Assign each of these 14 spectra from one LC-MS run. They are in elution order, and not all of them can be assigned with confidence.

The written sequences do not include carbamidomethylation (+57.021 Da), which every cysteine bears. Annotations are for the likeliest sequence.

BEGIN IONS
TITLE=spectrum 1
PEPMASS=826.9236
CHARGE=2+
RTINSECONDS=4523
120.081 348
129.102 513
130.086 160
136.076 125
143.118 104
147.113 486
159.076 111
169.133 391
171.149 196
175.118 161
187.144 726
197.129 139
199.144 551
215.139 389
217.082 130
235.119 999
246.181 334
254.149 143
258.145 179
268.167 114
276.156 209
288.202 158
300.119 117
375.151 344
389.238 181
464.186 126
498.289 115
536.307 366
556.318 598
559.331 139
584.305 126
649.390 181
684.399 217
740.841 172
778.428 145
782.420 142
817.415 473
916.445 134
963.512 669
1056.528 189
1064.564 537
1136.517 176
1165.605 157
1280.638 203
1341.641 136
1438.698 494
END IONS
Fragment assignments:
  120.081 immonium F
  129.102 y1-H2O
  130.086 y1-NH3
  147.113 y1
  159.076 int. TG
  187.144 a2
  197.129 b2-H2O
  215.139 b2
  217.082 int. TN(+0.98)
  254.149 b3-H2O
  258.145 y2-H2O
  276.156 y2
  375.151 int. TGTN(+0.98)
  389.238 y3
  536.307 y4
  649.390 y5
  778.428 y6
  963.512 y8
  1064.564 y9
  1165.605 y10
  1280.638 y11
  1438.698 y13
First choice: ITGTN(+0.98)TTGQEIFIEK - 90%
Bond coverage: 11 of 14
Order taken from the database: I1-T2, G3-T4, G8-Q9

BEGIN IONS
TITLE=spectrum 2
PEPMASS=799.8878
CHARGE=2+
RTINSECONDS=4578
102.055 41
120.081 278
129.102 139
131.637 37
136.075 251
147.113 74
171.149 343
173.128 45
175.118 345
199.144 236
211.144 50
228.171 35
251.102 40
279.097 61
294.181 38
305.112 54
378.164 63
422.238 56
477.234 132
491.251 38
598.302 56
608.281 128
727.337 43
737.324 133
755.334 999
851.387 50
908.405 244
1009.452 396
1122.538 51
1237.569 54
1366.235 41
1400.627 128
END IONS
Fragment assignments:
  102.055 immonium E
  120.081 immonium F
  129.102 y1-H2O
  136.075 immonium Y
  147.113 y1
  171.149 a2
  199.144 b2
  251.102 int. YN(+0.98)-CO
  279.097 int. YN(+0.98)
  294.181 y2
  378.164 int. VYN(+0.98)
  422.238 y4
  477.234 b4
  491.251 int. VYN(+0.98)I
  851.387 y8
  908.405 y9
  1009.452 y10
  1122.538 y11
  1237.569 y12
  1400.627 y13
First choice: VVYN(+0.98)ITGGNEEGAFK - 99%
Bond coverage: 9 of 14
Order taken from the database: G8-E11, G12-A13

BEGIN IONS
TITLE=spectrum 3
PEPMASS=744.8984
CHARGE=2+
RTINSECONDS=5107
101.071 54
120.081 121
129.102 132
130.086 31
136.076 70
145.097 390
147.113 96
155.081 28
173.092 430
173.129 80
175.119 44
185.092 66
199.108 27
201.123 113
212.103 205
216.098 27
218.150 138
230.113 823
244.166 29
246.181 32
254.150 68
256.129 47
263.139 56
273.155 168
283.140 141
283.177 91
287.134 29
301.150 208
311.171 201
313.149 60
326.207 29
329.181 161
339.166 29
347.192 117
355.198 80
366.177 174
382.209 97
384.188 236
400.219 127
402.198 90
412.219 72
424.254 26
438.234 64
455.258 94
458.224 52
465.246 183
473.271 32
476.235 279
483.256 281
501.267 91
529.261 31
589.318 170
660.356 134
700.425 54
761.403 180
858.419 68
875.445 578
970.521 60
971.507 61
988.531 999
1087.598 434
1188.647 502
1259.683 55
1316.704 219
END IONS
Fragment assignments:
  129.102 y1-H2O
  130.086 y1-NH3
  145.097 a2
  147.113 y1
  155.081 b2-H2O
  173.092 b2
  201.123 y2-NH3
  212.103 b3-H2O
  216.098 int. NT
  218.150 y2
  230.113 b3
  273.155 a4
  283.140 b4-H2O
  287.134 int. NTA
  301.150 b4
  329.181 y3-H2O
  347.192 y3
  384.188 b5-H2O
  400.219 int. INTA
  402.198 b5
  458.224 y4-H2O
  473.271 a6
  476.235 y4
  483.256 b6-H2O
  501.267 b6
  589.318 y5
  660.356 y6
  761.403 y7
  858.419 y8-NH3
  875.445 y8
  970.521 y9-H2O
  971.507 y9-NH3
  988.531 y9
  1087.598 y10
  1188.647 y11
  1259.683 y12
  1316.704 y13
First choice: TAGATVINTAIEEAK - 99%
Bond coverage: 13 of 14
Specificity: one end was not made by the enzyme
Order taken from the database: T1-A2

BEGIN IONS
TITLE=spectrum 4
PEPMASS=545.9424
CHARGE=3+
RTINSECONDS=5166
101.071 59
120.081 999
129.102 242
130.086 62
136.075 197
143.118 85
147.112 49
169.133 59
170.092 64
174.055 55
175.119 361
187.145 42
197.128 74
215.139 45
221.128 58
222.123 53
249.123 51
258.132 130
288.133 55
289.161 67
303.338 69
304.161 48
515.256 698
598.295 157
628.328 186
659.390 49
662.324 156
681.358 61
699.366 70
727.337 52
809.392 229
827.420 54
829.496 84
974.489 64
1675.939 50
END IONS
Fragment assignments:
  101.071 immonium Q
  120.081 immonium F
  175.119 y1
  249.123 y4-H2O^2
  258.132 y4^2
  289.161 y2
  515.256 y4
  628.328 b6
  662.324 y5
  681.358 b7-H2O
  699.366 b7
  809.392 y6
  827.420 b8
  974.489 b9
First choice: KVN(+0.98)DAVAQFFPENR - 90%
Bond coverage: 7 of 13
Order taken from the database: K1-V6, P11-E12

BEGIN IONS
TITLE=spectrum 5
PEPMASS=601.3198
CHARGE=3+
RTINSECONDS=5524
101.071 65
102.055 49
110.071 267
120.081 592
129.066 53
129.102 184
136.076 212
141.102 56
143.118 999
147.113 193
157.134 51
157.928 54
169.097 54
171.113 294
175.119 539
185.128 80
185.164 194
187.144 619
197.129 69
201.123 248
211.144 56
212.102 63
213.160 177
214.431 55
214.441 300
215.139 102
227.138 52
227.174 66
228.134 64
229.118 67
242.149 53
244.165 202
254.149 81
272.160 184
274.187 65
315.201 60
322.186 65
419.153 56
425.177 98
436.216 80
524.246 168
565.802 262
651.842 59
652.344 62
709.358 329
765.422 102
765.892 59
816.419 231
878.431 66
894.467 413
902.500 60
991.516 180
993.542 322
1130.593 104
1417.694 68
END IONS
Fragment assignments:
  102.055 immonium E
  110.071 immonium H
  136.076 immonium Y
  143.118 a2
  171.113 b2
  175.119 y1
  187.144 int. IT-CO
  197.129 int. IT-H2O
  201.123 int. SL
  215.139 int. IT
  227.174 int. LI
  229.118 int. IN(+0.98)
  244.165 a3
  254.149 b3-H2O
  272.160 b3
  425.177 int. N(+0.98)TAH
  565.802 y9^2
  651.842 y11^2
  652.344 y11^2 M+1
  709.358 y12^2
  765.422 y6
  765.892 y13^2
  816.419 y14^2
  894.467 y7
  993.542 y8
  1130.593 y9
  1417.694 y12
First choice: GITIN(+0.98)TAHVEYNSLIR - 98%
Bond coverage: 9 of 15
Order taken from the database: G1-I2, T6-A7, Y11-I15

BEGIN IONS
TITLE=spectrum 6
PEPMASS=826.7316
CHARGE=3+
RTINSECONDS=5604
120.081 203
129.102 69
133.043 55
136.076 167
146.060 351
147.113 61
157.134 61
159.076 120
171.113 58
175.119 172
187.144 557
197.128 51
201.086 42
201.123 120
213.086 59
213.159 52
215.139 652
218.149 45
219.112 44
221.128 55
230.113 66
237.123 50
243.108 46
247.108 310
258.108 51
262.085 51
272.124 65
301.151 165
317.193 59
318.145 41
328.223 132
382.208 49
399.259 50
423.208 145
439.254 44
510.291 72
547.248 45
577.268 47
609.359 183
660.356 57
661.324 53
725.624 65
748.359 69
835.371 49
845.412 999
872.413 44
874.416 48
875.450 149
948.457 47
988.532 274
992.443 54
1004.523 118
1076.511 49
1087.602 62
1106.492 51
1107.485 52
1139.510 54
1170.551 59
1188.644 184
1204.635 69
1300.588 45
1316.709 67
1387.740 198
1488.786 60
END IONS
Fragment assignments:
  133.043 immonium C(cam)
  175.119 y1
  187.144 a2
  197.128 b2-H2O
  215.139 b2
  243.108 int. GAN
  258.108 int. AEG
  272.124 int. N(+0.98)GV
  317.193 y3
  328.223 b3
  399.259 b4
  423.208 y8^2
  661.324 y6
  748.359 y7
  845.412 y8
  992.443 y9
  1106.492 y10
  1170.551 y12-CH4SO
First choice: TLIAN(+0.98)GVLCVAEGANM(+15.99)PSTNEAAR selected as M+2 - 80%; TLIANGVLCVAEGAN(+0.98)M(+15.99)PSTNEAAR selected as M+2 - 5%

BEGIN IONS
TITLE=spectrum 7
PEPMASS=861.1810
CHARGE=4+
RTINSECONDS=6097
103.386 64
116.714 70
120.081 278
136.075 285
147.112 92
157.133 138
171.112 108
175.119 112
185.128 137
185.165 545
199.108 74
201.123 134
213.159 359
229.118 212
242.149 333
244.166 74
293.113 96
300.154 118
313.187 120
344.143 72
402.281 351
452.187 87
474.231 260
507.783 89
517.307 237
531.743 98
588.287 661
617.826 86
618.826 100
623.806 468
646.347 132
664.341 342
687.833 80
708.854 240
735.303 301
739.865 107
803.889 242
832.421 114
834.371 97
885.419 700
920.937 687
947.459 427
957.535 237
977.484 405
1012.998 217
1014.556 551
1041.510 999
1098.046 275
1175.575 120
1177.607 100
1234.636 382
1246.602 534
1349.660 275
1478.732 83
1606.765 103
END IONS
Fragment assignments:
  136.075 immonium Y
  147.112 y1
  157.133 int. AL-CO
  171.112 int. VA
  185.128 int. AL
  185.165 a2
  199.108 int. PT
  201.123 int. DL-CO
  213.159 b2
  229.118 int. DL
  242.149 int. ALG
  293.113 int. YE
  300.154 int. VAE
  313.187 int. ALGA
  344.143 int. DLD
  402.281 y3
  452.187 int. AEHN
  474.231 b9^2
  507.783 y9^2
  517.307 y4
  588.287 b11^2
  617.826 y11^2
  623.806 b12^2
  646.347 y5
  664.341 b6
  708.854 b14^2
  803.889 y14^2
  832.421 b8
  885.419 y15^2
  920.937 y16^2
  947.459 b9
  957.535 y8
  977.484 y17^2
  1012.998 y18^2
  1014.556 y9
  1041.510 y19^2
  1098.046 y20^2
  1175.575 b11
  1177.607 y10
  1234.636 y11
  1246.602 b12
  1349.660 y12
  1606.765 y14
First choice: LVAEHNPADLDALGALAYEQDGYGPTLEDVRK selected as M+1 - 99%
Bond coverage: 21 of 31
Order taken from the database: L1-V2, A3-N6, P7-A8, L10-D11, E19-Q20, P25-L27, V30-R31

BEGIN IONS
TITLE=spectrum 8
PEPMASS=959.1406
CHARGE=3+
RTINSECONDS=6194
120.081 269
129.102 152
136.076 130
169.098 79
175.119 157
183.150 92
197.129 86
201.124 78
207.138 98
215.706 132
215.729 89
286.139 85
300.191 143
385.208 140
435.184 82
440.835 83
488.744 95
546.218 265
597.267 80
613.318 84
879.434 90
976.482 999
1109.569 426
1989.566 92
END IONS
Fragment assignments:
  136.076 immonium Y
  175.119 y1
  201.124 a2
  286.139 b3
  385.208 b4
  488.744 y9^2
  613.318 b6
  879.434 y8
  976.482 y9
First choice: DLGVDLIDVSSGGTAANAEIPTGPGYQTR selected as M+1 - 50%; DLGVDLIDVSSGGTAAN(+0.98)AEIPTGPGYQTR - 10%; other - 40%
The 1 Da shift has two readings: isotope or deamidation.

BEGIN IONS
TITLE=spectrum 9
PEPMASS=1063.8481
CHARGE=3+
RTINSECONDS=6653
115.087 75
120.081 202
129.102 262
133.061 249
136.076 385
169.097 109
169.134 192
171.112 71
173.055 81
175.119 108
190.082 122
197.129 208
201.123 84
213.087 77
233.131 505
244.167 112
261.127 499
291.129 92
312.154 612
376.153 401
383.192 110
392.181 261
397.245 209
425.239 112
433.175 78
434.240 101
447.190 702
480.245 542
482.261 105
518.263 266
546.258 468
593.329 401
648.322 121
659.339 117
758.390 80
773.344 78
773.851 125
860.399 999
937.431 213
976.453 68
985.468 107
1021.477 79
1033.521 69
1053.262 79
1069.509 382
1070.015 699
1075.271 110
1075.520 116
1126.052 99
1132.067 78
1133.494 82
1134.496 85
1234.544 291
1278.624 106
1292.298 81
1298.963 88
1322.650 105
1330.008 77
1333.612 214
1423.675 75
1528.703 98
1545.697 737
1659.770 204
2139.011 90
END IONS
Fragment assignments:
  129.102 y1-H2O
  136.076 immonium Y
  169.097 int. PA
  171.112 int. AV
  197.129 b2-CH4SO
  201.123 int. VT
  213.087 int. PD
  233.131 a2
  261.127 b2
  312.154 b3-CH4SO
  376.153 b3
  383.192 b4-CH4SO
  392.181 int. IDY
  425.239 int. PVDI
  447.190 b4
  480.245 int. PAPVD
  482.261 b5-CH4SO
  518.263 a5
  546.258 b5
  593.329 int. PAPVDI
  648.322 y5
  659.339 b6
  773.344 y14^2
  773.851 y14^2 M+1
  860.399 y7
  937.431 b8
  976.453 y18-H2O^2
  985.468 y18^2
  1069.509 y20^2
  1070.015 y20^2 M+1
  1126.052 y21^2
  1133.494 y10
  1134.496 y10 M+1
  1234.544 y11
  1333.612 y12
  1545.697 y14
First choice: M(+15.99)LDAVIDYLPAPVDIPDVTGTDPDDEEKK selected as M+2 - 99%
Bond coverage: 14 of 28
Order taken from the database: M1-L2, D7-Y8, P10-A11, P12-I15, P16-D17, G20-D22, P23-D24, D25-K29

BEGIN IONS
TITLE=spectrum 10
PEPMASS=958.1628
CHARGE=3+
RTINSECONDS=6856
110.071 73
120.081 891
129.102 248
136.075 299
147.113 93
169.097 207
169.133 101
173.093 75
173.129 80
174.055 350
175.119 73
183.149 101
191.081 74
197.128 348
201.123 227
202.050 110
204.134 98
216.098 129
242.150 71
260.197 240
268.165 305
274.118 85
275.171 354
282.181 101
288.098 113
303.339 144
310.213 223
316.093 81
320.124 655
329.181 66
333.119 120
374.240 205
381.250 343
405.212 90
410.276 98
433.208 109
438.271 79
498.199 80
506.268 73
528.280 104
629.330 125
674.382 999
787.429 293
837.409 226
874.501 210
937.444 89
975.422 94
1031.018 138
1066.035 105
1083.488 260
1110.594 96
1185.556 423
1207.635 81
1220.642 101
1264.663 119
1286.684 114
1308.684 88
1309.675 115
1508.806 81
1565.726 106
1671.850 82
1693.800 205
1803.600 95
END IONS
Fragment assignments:
  120.081 immonium F
  129.102 y1-H2O
  136.075 immonium Y
  147.113 y1
  204.134 y2
  268.165 int. PIG
  275.171 y3
  282.181 int. IAP
  310.213 int. IPV
  320.124 b3
  374.240 y4
  381.250 int. PVIA
  405.212 a4
  433.208 b4
  629.330 b6
  787.429 y8
  1066.035 y22^2
  1220.642 y25^2
  1264.663 y12
  1693.800 y17
First choice: GDFIPVIAPIGVGAN(+0.98)GESYNINADLVAGK - 80%; other - 20%

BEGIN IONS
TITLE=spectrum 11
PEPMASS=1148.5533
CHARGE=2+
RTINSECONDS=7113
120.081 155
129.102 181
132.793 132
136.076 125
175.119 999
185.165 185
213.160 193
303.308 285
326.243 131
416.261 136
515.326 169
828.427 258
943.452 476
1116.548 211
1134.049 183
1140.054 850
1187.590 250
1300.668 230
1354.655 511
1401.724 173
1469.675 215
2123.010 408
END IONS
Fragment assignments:
  120.081 immonium F
  175.119 y1
  416.261 y4
  515.326 y5
  1116.548 y10
  1140.054 precursor-NH3^2
  1187.590 y11
  1300.668 y12
  1401.724 y13
First choice: FATEGLM(+15.99)Q(+0.98)TLADELEDVAAVR - 90%
Bond coverage: 7 of 20
Order taken from the database: F1-Q8, D12-D16, A18-V20

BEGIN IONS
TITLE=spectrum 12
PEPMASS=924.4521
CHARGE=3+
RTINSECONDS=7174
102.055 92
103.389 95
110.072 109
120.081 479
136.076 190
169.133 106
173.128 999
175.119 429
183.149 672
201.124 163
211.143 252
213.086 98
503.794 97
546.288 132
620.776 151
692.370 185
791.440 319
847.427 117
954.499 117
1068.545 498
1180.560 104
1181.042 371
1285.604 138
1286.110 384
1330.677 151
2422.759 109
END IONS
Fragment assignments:
  102.055 immonium E
  110.072 immonium H
  120.081 immonium F
  136.076 immonium Y
  173.128 a2
  175.119 y1
  183.149 int. PL-CO
  201.124 b2
  211.143 int. PL
  692.370 y5
  791.440 y6
  954.499 y7
  1068.545 y8
  1180.560 y19^2
  1285.604 y21^2
  1286.110 y21^2 M+1
  1330.677 y10
First choice: TVPLSEGEFHLDDYVNYVQEFIR selected as M+1 - 90%
Bond coverage: 8 of 22
Order taken from the database: T1-V2, P3-L4, S5-D13, Y14-V15, Q19-I22

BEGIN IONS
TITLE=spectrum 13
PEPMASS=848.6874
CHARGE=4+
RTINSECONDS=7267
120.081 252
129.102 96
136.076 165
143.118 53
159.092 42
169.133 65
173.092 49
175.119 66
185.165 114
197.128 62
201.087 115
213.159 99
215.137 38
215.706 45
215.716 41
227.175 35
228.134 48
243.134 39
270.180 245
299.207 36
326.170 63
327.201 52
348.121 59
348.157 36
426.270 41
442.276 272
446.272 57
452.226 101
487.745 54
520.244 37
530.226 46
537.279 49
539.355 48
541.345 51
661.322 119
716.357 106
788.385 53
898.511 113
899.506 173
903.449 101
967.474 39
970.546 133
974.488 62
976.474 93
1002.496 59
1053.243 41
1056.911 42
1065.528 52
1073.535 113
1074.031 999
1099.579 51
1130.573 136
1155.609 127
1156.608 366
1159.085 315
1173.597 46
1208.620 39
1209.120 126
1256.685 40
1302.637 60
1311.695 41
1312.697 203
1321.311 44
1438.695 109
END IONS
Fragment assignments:
  120.081 immonium F
  169.133 int. PV-CO
  173.092 a2
  175.119 y1
  197.128 int. PV
  201.087 b2
  215.137 int. LE-CO
  227.175 int. LL
  228.134 int. AVG
  243.134 int. LE
  270.180 int. VGI
  326.170 int. PVE
  348.121 b3
  348.157 int. M(+15.99)SL
  446.272 y4
  530.226 b5-H2O
  661.322 b6
  716.357 y20^3
  788.385 y15^2
  903.449 b8
  974.488 b9
  1002.496 y10
  1065.528 y20-NH3^2
  1074.031 y20^2
  1130.573 b11
  1208.620 y23^2
  1209.120 y23^2 M+1
  1438.695 y14
First choice: AEM(+15.99)SLLLEAVGIPVEVFHHEVAGAGQNEIGTR selected as M+2 - 90%
Bond coverage: 12 of 31
Order taken from the database: A1-E2, S4-L6, L7-E8, V10-G11, P13-F17, H19-A22, G23-E28, I29-T31

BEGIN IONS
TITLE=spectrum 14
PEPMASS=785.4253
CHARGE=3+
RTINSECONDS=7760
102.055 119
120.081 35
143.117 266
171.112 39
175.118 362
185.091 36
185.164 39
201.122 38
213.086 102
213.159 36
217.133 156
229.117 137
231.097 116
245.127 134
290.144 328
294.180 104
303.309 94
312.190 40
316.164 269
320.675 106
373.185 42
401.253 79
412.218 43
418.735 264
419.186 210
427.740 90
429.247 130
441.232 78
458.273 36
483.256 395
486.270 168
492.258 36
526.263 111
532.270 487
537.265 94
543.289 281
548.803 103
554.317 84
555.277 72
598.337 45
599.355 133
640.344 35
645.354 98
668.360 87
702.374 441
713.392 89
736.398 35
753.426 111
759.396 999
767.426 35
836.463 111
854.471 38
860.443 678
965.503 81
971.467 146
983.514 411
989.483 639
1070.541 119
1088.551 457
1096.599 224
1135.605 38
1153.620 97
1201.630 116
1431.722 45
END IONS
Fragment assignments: no ion series assigned
First choice: no confident match

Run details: Protease for the digest: trypsin. Instrument used: Q Exactive HF.